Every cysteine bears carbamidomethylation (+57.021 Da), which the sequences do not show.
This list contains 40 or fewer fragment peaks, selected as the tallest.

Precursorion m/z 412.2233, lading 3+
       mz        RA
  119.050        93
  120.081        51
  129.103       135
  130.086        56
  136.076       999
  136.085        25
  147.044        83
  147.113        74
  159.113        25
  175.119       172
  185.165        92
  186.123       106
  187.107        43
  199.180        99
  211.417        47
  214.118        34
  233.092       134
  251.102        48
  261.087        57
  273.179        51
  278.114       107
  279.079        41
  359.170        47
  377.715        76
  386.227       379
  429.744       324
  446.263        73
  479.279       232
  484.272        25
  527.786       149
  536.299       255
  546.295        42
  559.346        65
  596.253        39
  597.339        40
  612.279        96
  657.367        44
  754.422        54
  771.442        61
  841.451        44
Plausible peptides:
  YNVSPETIRR: 0.99
Chemical formula: C53H87N17O17; Backbone bonds with an ion: 6 of 9; Taxon: Clostridioides difficile; Precursor neutral mass: 1233.648 Da; Stretches of unproven order: P5-E6, T7-R9
Annotated peaks:
* 136.076 = immonium Y
* 159.113 = int VS-CO
* 175.119 = y_1
* 186.123 = int NV-CO
* 187.107 = int VS
* 214.118 = int NV
* 261.087 = b_2-NH3
* 273.179 = y_4^2+
* 278.114 = b_2
* 359.170 = b_3-H2O
* 377.715 = y_6-NH3^2+
* 386.227 = y_6^2+
* 429.744 = y_7^2+
* 479.279 = y_8^2+
* 527.786 = y_9-NH3^2+
* 536.299 = y_9^2+
* 597.339 = int PETIR
* 657.367 = y_5-NH3
* 754.422 = y_6-NH3
* 771.442 = y_6
* 841.451 = y_7-NH3

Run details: The sample material stems from Clostridioides difficile 630. Recorded for this sample: strain: 630; material: spores; extract: total spore proteins, urea 8 M. The peptides result from digestion with trypsin. Mass spectrometer: Q Exactive HF. Fragmentation method: HCD.